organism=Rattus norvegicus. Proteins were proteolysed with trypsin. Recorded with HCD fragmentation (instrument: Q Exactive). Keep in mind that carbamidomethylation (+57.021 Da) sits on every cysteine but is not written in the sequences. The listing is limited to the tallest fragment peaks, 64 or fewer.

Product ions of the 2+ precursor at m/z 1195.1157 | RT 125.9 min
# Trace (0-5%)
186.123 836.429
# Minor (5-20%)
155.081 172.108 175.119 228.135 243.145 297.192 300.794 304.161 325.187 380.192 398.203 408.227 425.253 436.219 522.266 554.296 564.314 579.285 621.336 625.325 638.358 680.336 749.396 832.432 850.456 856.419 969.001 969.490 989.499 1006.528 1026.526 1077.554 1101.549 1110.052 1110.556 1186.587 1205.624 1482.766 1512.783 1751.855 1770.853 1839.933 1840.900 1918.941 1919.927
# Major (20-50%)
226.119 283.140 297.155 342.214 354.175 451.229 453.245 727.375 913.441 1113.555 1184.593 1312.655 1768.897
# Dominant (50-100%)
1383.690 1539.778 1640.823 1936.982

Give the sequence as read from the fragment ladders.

Since the precursor at m/z 1195.1157 has charge 2+, its neutral mass is 2388.217 Da.

Take water plus a proton (19.018) as the start and read the y series from the C-terminus:
y1 175.119: +156.101 = R
y2 304.161: +129.042 = E
y3 451.229: +147.068 = F
y4 564.314: +113.085 = L/I
y5 727.375: +163.061 = Y
y6 856.419: +129.044 = E
y7 913.441: +57.022 = G
y8 1026.526: +113.085 = L/I
y9 1113.555: +87.029 = S
y10 1184.593: +71.038 = A
y11 1312.655: +128.062 = Q
y12 1383.690: +71.035 = A
y13 1482.766: +99.076 = V
y14 1539.778: +57.012 = G
y15 1640.823: +101.045 = T
y16 1768.897: +128.074 = Q
y17 1839.933: +71.036 = A
y18 1936.982: +97.049 = P
Delta (MH+ - last y): 452.24 = a gap, left open

Start at 1.007 (a proton) and follow the b series from the N-terminus:
b? 228.135: +227.128 = a gap that may be A + R, or L/I + N, or Q + V (this step gives no order)
b? 325.187: +97.052 = P
b? 453.245: +128.058 = Q
b? 621.336: +168.091 = a gap that may be A + P (this step gives no order)
b? 749.396: +128.060 = Q
b? 1006.528: +257.132 = a gap that may be A + W, or E + K, or R + T (this step gives no order)
b? 1077.554: +71.026 = A
b? 1205.624: +128.070 = Q

These singly charged ions give only part of the sequence: <gap 227.128>PQPAQTGVAQASLGEYLFER. Mass does not tell L from I, so L stands for either.

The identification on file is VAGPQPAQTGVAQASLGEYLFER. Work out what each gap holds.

227.128 Da is VAG, whose residues add up to 227.127.
Its calculated mass is 2388.207 Da, and the precursor gives 2388.217.

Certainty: 99%
Marked peaks:
155.081 GP internal
175.119 y1
226.119 PQ internal
228.135 b3
283.140 GPQ internal
297.155 QPA internal
297.192 a4
304.161 y2
325.187 b4
354.175 AGPQ internal
380.192 GPQP internal
398.203 PAQT internal
425.253 a5
436.219 b5-NH3
451.229 y3
453.245 b5
522.266 PQPAQ internal
554.296 PAQTGV internal
564.314 y4
621.336 b7
727.375 y5
749.396 b8
832.432 b9-H2O
856.419 y6
913.441 y7
969.001 y18++
989.499 b11-NH3
1006.528 b11
1026.526 y8
1077.554 b12
1101.549 y21-NH3++
1110.052 y21++
1110.556 y21++ isotope
1113.555 y9
1184.593 y10
1186.587 precursor-NH3++
1205.624 b13
1312.655 y11
1383.690 y12
1482.766 y13
1539.778 y14
1640.823 y15
1751.855 y16-NH3
1768.897 y16
1839.933 y17
1918.941 y18-H2O
1919.927 y18-NH3
1936.982 y18